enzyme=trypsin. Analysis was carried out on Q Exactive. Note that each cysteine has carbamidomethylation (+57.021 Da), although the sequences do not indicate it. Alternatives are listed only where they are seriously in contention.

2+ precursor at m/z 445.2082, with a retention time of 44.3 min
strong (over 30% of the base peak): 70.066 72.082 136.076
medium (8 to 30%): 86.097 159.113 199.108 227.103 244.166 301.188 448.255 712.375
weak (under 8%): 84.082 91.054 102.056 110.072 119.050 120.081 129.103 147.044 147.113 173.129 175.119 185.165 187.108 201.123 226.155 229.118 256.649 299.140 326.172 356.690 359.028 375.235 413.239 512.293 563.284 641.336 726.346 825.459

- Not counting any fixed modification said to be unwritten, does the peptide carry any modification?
  No, nothing to report.

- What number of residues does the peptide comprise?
  Number of residues: 7.

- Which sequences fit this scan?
  YYDFGPK
Confidence in the match: 99%

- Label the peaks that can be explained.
  * 147.113 = y1
* 244.166 = y2
* 301.188 = y3
* 448.255 = y4
* 563.284 = y5
* 726.346 = y6
* 129.103 = y1-H2O
* 226.155 = y2-H2O
* 299.140 = a2
* 70.066 = immonium P
* 84.082 = immonium K-NH3
* 120.081 = immonium F
* 136.076 = immonium Y